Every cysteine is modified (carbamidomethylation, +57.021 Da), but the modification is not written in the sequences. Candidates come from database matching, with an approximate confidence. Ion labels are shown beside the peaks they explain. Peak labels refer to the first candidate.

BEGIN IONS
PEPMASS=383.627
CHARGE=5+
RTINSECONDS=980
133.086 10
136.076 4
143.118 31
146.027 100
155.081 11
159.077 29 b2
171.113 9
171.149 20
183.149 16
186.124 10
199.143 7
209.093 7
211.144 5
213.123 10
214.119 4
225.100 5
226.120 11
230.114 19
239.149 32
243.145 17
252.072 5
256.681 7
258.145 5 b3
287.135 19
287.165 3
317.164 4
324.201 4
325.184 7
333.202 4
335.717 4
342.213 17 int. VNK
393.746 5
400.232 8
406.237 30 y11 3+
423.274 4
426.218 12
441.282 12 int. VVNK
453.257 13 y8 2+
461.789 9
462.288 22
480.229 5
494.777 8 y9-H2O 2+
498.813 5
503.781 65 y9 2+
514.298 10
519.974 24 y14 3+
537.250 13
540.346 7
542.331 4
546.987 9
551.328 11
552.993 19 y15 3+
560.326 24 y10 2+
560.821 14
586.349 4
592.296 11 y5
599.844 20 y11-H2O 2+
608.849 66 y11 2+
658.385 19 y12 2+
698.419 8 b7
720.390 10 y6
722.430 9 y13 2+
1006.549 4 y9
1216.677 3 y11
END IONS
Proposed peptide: SAVVNKVPLTGKKKDKSD (prob. 0.99)
Calculated mass: 1913.0946 Da
Bond coverage: 11 of 17
From protein: Transmembrane protein 263 (TMEM263, Q8WUH6)
Position in protein: 99-116
Organism: Homo sapiens
Stretches of unproven order: S1-A2, G11-K12, K14-D18

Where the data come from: The sample derives from Homo sapiens. Recorded for this sample: material: breast milk. The method of fragmentation was HCD.